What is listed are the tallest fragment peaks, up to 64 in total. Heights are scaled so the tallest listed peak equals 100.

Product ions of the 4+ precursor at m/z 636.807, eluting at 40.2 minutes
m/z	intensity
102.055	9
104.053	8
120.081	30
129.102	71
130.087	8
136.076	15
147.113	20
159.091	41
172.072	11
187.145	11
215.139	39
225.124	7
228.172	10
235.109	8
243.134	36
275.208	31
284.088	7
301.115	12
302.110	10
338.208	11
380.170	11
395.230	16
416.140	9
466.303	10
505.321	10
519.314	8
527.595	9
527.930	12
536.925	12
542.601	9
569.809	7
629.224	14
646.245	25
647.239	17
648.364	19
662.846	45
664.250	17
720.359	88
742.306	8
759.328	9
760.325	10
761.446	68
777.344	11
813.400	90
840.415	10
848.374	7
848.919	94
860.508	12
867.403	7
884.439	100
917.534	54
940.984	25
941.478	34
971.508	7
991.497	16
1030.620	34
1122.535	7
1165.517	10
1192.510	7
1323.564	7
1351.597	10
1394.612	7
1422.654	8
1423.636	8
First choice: NGEDFTLAAWDWNRYAEMVKK [very high, 99%]
PTMs: none
Monoisotopic mass: 2543.1903 Da
Matched intensity: 70%
Source protein: Dipeptidyl carboxypeptidase (Celly_2846, F0RBL3)
Residues: 352-372
Precursor neutral mass: 2543.199 Da
Fragment matches: 884.44 y14^2+, 848.92 y13^2+, 813.40 y12^2+, 720.36 y11^2+, 129.10 y1-18, 662.85 y10^2+, 159.09 W immonium, 215.14 internal TL, 941.48 y15^2+ 13C, 275.21 y2, 120.08 F immonium, 940.98 y15^2+, 646.25 b6-18, 147.11 y1, 664.25 b6, 647.24 b6-17, 991.50 y16^2+, 136.08 Y immonium, 301.12 b3, 187.15 internal TL-28, 777.34 b7, 172.07 b2, 760.33 b7-17, 505.32 y4, 228.17 internal VK, 840.42 y13-17^2+, 416.14 b4, 102.06 E immonium, 759.33 b7-18, 542.60 y12^3+, 235.11 internal YA, 104.05 M immonium, 130.09 y1-17, 848.37 b8, 284.09 b3-17, 569.81 y9^2+, 1122.54 y18^2+

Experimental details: Species in the dataset: Cellulophaga lytica and Pseudosulfitobacter pseudonitzschiae. Recorded for this sample: material: cells from agar colonies; medium: RMAR agar (1.2% agar). The sample was digested using trypsin. Instrument and fragmentation method: Orbitrap Exploris 480, HCD.